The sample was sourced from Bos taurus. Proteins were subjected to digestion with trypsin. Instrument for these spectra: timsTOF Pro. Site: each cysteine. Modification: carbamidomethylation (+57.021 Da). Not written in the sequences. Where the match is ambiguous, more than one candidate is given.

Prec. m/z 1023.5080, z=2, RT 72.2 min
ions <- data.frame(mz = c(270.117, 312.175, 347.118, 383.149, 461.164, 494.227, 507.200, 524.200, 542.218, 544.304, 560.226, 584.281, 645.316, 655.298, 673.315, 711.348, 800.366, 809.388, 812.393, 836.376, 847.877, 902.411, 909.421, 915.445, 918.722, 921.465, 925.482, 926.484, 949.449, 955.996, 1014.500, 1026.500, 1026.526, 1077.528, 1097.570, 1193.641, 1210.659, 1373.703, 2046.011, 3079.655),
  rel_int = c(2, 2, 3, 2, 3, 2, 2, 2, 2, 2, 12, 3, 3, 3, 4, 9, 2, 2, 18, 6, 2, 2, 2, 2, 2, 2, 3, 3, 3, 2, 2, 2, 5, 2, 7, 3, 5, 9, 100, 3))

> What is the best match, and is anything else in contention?
  DGSSGGVIYLATITGAGVDHR, probability 99%

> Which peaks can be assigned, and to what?
* 312.175 = y2
* 347.118 = b4
* 461.164 = b6
* 542.218 = b7-H2O
* 560.226 = b7
* 645.316 = a8
* 655.298 = b8-H2O
* 673.315 = b8
* 711.348 = y7
* 812.393 = y8
* 836.376 = b9
* 921.465 = a10
* 925.482 = y9
* 949.449 = b10
* 1014.500 = p-H2O^2
* 1026.526 = y10
* 1097.570 = y11
* 1193.641 = y12-NH3
* 1210.659 = y12
* 1373.703 = y13
* 2046.011 = p

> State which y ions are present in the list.
y2, y7, y8, y9, y10, y11, y12 and y13.

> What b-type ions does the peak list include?
b4, b6, b7, b8, b9 and b10.